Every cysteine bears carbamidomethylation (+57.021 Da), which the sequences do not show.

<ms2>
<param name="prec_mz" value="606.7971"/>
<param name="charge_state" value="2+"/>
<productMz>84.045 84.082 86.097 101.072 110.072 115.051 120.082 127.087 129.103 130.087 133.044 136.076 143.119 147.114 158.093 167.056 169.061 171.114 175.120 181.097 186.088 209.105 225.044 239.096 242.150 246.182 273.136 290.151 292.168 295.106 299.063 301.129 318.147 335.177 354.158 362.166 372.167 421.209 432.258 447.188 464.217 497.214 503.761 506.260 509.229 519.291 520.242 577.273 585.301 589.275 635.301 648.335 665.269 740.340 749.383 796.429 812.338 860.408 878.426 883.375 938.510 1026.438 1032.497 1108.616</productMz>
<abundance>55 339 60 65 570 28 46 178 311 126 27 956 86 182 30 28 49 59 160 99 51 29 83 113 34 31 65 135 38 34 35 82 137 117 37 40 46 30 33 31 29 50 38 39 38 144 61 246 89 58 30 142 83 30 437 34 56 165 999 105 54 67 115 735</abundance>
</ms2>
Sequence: YK[+43.0058]ETESSAVR
Confidence: moderate, 70%
Other contenders: [+43.0058]-YKETESSAVR [very weak, 15%]
Too few site-determining ions to place the modification firmly.
Protein: UvrABC system protein A (uvrA, A0A3R9B2L1)
Position in protein: 385-394
Precursor neutral mass: 1211.580 Da
Fragment assignments (top candidate): {"immonium E-H2O": 84.05, "immonium Y": 136.08, "int. AV-CO": 143.12, "y1-NH3": 158.09, "int. AV": 171.11, "y1": 175.12, "b2-NH3": 318.15, "b2": 335.18, "y4": 432.26, "b3-NH3": 447.19, "b3": 464.22, "y5": 519.29, "y6": 648.34, "y7": 749.38, "y8-H2O": 860.41, "y8": 878.43, "y9-NH3": 1032.50}

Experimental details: organism=Enterobacter cloacae. Sample details: strain: ATCC 23355; material: cell lysate; extract: streptavidin enrichment of click-labelled proteins. Protein digestion was performed with trypsin. Mass spectrometer: Q Exactive Plus. Processing: isotope clusters collapsed and converted to charge 1; other peaks left as measured.